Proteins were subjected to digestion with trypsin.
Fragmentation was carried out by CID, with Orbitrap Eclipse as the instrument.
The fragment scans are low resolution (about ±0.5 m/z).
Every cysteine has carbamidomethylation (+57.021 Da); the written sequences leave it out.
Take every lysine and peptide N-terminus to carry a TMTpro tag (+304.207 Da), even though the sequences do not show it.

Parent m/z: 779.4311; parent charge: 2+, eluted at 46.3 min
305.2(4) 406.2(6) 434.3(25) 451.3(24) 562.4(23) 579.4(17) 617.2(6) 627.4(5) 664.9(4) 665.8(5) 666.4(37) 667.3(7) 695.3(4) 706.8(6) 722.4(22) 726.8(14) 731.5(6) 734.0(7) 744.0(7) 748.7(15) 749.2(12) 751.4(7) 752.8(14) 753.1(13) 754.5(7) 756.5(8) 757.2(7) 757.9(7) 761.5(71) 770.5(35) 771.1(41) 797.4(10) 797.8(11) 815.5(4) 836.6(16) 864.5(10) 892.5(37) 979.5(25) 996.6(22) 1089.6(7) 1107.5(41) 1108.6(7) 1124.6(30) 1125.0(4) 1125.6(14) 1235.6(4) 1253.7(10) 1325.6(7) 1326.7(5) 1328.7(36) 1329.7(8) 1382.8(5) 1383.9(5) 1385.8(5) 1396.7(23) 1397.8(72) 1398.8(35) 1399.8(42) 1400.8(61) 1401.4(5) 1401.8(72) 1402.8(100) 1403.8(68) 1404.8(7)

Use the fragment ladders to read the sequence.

At charge 2+, a precursor m/z of 779.4311 gives a neutral mass of 1556.848 Da.

y series, C-terminal end first, starting from the mass of water plus a proton (19.018):
y1 451.3: +432.3 = K(+304.21)
y2 579.4: +128.1 = Q
y3 666.4: +87.0 = S
y5 836.6: +170.2 = a mass that would fit A + V, or G + L/I
y6 996.6: +160.0 = C(+57.02)
y7 1124.6: +128.0 = Q
The gap from the last y ion to the whole peptide (MH+) is 433.3, which corresponds to E with the terminal +304.21

Take a proton (1.007) as the start and read the b series from the N-terminus:
b1 434.3: +433.3 = E with the terminal +304.21
b2 562.4: +128.1 = Q
b3 722.4: +160.0 = C(+57.02)
b5 892.5: +170.1 = a mass that would fit A + V, or G + L/I
b6 979.5: +87.0 = S
b7 1107.5: +128.0 = Q
Interval from the last b ion to the full peptide (MH+ less H2O): 432.3 = K(+304.21)

Sequence with mass gaps: EQC<170.1>SQK.

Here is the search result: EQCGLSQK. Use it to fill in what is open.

GL accounts for the 170.1 gap (calc. 170.106).
Its calculated mass is 1556.848 Da, and the precursor gives 1556.848.

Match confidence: very strong
Ion assignments:
451.3: y1
579.4: y2
666.4: y3
836.6: y5
996.6: y6
1124.6: y7
434.3: b1
562.4: b2
722.4: b3
892.5: b5
979.5: b6
1107.5: b7
1089.6: b7-H2O
406.2: a1
751.4: a4
864.5: a5
770.5: prec-H2O^2+
667.3: y3 M+1
1108.6: b7 M+1